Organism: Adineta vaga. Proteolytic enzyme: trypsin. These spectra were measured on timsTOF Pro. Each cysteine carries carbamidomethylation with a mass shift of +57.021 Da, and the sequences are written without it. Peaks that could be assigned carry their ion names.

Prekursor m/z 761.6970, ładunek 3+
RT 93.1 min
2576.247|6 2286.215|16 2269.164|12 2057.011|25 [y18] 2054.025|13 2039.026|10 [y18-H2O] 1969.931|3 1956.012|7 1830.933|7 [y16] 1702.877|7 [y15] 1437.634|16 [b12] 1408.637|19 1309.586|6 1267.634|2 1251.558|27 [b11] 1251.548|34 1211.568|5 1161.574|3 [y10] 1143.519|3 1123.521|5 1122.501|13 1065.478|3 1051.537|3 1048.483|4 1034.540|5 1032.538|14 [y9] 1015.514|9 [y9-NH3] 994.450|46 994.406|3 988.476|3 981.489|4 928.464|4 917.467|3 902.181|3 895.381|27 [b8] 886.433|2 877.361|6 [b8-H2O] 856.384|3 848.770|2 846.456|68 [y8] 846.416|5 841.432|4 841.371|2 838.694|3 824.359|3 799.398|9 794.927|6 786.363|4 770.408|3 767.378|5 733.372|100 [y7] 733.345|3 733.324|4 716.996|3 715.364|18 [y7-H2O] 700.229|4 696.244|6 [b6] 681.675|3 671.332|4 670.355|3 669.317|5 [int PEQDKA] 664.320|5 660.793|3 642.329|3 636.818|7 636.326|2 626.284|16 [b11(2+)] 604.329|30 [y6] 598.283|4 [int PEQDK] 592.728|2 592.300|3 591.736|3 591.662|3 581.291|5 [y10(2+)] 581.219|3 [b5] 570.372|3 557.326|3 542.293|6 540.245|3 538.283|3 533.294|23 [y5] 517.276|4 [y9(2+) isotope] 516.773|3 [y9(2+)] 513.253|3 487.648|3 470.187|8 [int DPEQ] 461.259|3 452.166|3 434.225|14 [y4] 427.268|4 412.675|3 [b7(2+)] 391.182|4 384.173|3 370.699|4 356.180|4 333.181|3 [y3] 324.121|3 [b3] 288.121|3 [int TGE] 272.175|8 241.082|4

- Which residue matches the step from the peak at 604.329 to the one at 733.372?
  They sit 129.043 apart, and that matches glutamate (E) (residue mass 129.043).

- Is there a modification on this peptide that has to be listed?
  Yep: cyclisation to pyroglutamate on the N-terminus.

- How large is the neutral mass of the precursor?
  2282.069 Da = 3 × (m/z − 1.00728).

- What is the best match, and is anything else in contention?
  {"(-17.03)-QDPEQDKAAREWIEAVTGEK": "good"}

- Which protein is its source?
  Calponin-homology (CH) domain-containing protein (EDS130_LOCUS19563, A0A814NJ79, Adineta ricciae), residues 15 to 34.